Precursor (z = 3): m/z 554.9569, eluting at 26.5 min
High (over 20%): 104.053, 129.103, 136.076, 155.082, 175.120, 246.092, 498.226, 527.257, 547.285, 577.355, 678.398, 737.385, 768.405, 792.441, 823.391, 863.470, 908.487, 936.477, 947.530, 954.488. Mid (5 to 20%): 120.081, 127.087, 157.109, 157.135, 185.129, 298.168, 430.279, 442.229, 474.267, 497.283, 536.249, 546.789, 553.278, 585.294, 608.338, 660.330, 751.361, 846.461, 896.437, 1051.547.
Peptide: GPLGNNYPIEEFKGK, probability 0.90
Mods: none; Cleavages seen: 5 of 14; Protein: NAD(P)H-flavin reductase (SAMN02745219_00969, A0A1M6DM10); Residues: 99-113; Measured neutral mass: 1661.849 Da; Residues whose order the peaks leave open: G1-P2, L3-N6, P8-I9, E11-K15
Fragment matches: 547.285 -> y9-NH3 2+; 136.076 -> imm(Y); 129.103 -> y1-H2O; 947.530 -> y8; 737.385 -> y6; 155.082 -> b2; 127.087 -> a2; 120.081 -> imm(F); 546.789 -> y9-H2O 2+; 553.278 -> b6; 474.267 -> y8 2+; 536.249 -> b6-NH3; 608.338 -> y5

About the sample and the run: In terms of species, the sample is from Desulfofundulus sp. TPOSR. Experimental condition: strain: TPOSR (DSM 110707); genome: GCF_011393055.1; material: cells; treatment: lactate (20 mM) as electron donor; time: mid-exponential phase. Digestion enzyme: trypsin. Measured on Orbitrap Exploris 480 (HCD).